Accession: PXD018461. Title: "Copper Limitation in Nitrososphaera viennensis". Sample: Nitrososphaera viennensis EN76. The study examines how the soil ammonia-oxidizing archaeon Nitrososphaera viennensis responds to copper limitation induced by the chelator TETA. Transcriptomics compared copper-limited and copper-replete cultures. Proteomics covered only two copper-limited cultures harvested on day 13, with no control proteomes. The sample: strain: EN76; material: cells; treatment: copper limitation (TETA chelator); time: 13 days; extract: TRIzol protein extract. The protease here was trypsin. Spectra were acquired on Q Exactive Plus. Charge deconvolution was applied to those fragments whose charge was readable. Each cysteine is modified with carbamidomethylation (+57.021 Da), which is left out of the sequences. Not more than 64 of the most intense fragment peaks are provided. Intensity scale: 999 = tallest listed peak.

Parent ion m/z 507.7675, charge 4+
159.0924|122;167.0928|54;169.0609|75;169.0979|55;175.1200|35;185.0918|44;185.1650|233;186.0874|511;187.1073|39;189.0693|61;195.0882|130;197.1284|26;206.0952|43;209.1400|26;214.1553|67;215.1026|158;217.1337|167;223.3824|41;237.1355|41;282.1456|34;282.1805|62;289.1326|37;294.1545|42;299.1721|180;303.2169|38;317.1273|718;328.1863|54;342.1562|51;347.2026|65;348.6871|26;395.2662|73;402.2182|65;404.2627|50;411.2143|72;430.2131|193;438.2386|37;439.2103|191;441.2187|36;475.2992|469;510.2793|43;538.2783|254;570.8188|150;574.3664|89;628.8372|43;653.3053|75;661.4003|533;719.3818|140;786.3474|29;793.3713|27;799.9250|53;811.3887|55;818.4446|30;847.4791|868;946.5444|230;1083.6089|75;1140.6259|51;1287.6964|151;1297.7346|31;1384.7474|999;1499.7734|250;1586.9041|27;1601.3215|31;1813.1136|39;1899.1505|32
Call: MGQLVDPFGHVWSVATRK
Probability correct: 99%
PTMs: none
Intensity explained: 80%
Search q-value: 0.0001
Protein: Putative glyoxalase/bleomycin resistance protein/dioxygenase (NVIE_025150, A0A060HJQ9)
Protein positions: 123-140
Species: Nitrososphaera viennensis
Fragment matches: 1384.7474 -> y12 | 847.4791 -> y7 | 317.1273 -> b3 | 661.4003 -> y6 | 186.0874 -> GQ internal | 475.2992 -> y4 | 538.2783 -> PFGHV internal | 1499.7734 -> y13 | 946.5444 -> y8 | 430.2131 -> b4 | 439.2103 -> PFGH internal | 299.1721 -> GQL internal | 215.1026 -> VD internal | 1287.6964 -> y11 | 570.8188 -> y10++ | 195.0882 -> GH internal | 159.0924 -> immonium W | 574.3664 -> y5 | 1083.6089 -> y9 | 402.2182 -> a4 | 189.0693 -> b2 | 169.0979 -> SV-H2O internal | 167.0928 -> GH-CO internal | 328.1863 -> LVD internal | 799.9250 -> y14++ | 342.1562 -> FGH internal | 1140.6259 -> y10 | 404.2627 -> y3 | 294.1545 -> GHV internal | 237.1355 -> HV internal | 187.1073 -> SV internal | 303.2169 -> y2 | 289.1326 -> a3 | 209.1400 -> HV-CO internal